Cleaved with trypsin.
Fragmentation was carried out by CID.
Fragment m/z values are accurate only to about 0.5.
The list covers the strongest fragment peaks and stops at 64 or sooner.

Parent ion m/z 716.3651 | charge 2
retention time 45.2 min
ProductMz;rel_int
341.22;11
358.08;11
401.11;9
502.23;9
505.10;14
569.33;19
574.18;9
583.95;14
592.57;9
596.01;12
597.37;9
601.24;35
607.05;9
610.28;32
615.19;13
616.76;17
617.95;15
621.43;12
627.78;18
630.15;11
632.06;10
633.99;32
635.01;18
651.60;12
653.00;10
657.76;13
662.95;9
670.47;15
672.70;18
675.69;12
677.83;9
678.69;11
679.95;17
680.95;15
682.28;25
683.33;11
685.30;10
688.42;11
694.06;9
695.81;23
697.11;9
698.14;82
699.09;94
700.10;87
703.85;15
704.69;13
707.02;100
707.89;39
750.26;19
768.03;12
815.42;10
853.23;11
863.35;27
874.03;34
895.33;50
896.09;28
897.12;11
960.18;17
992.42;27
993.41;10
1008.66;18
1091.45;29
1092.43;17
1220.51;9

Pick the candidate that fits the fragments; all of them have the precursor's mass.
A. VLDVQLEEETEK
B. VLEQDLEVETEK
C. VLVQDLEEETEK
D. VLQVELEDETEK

Option D, VLQVELEDETEK.

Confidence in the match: 0.99
Matched peaks: 341.22 (b3); 569.33 (b5); 601.24 (y10-H2O++); 610.28 (y10++); 682.28 (b6); 683.33 (b6 M+1); 707.02 (p-H2O++); 750.26 (y6); 863.35 (y7); 992.42 (y8); 993.41 (y8 M+1); 1091.45 (y9); 1092.43 (y9 M+1)